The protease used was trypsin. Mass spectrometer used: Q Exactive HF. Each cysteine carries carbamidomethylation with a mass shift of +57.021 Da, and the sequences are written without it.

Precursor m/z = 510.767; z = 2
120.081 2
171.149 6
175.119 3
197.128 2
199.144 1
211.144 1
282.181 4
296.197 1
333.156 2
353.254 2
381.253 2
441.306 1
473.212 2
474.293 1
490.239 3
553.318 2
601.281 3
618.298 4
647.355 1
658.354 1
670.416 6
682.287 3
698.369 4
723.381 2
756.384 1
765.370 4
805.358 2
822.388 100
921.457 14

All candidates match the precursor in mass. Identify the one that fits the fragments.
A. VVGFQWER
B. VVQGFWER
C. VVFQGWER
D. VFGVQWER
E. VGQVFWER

A fits best. Per candidate, the matched b and y ions number 7 for A, 5 for B, 5 for C, 4 for D and 3 for E.

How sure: almost certain
Peak labels:
y1 175.119
y3 490.239
y4 618.298
y5 765.370
y6 822.388
y7 921.457
b2 199.144
y3-NH3 473.212
y6-NH3 805.358
a2 171.149
internal-GFQ 333.156
Imm-F 120.081